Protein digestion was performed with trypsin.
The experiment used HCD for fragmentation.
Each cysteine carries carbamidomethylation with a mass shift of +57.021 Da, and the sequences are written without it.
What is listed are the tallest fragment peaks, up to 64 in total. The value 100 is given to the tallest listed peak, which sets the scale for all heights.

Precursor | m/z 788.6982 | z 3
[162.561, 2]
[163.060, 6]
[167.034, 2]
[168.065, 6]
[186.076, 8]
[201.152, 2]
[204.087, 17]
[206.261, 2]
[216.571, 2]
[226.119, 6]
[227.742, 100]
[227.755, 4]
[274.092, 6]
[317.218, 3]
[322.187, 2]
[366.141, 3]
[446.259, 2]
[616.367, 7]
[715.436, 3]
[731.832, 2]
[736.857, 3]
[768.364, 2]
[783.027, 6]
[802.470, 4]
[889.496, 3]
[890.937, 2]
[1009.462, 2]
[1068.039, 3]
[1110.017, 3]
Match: ENTEHSTTSTADSNSSVAVEGLK
Probability: 90%
Modified residues: none | Precursor mass error: +0.1 ppm | Bonds covered: 6 of 22 | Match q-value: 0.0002 | Order taken from the database: E1-N14, A18-V19, G21-K23
What each peak is: 616.367: y6, 783.027: p-NH3+++, 802.470: y8, 889.496: y9, 317.218: y3, 715.436: y7, 446.259: y4